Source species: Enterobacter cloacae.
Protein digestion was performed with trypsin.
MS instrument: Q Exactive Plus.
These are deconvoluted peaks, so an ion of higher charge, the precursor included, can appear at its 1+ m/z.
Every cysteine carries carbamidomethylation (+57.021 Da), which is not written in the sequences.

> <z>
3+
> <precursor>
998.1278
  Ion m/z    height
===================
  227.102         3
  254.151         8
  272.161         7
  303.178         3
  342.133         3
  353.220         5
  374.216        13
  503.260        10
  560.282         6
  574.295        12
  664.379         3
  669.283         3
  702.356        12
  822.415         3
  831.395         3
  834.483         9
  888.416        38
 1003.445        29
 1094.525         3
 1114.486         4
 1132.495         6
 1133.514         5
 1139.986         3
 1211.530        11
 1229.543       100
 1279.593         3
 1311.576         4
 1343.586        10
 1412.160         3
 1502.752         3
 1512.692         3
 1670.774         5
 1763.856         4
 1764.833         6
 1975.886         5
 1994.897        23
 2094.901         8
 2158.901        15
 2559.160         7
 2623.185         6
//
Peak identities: 1229.543 (y11), 888.416 (y8), 1003.445 (y9), 2158.901 (y20), 374.216 (y3), 702.356 (y6), 574.295 (y5), 1211.530 (y11-H2O), 1343.586 (y12), 503.260 (y4), 834.483 (b8), 254.151 (b3-H2O), 2094.901 (y20-CH4SO), 272.161 (b3), 1132.495 (y10), 353.220 (b4-H2O), 1763.856 (b17), 1311.576 (y24++), 1114.486 (y10-H2O), 831.395 (y7), 227.102 (internal PE), 303.178 (y2), 1502.752 (b15)
Putative IDs:
#1 GITVNLVHPGPTNSDM(ox)NPEDGEQAEAQR, good
Modified residues: oxidation on M16
Chemical formula: C122H194N38O48S
Intensity explained: 78%
Bonds covered: 15 of 27
Neutral mass: 2991.362 Da
Residues the ladder does not order: G1-T3, N5-H8, P9-D15, Q27-R28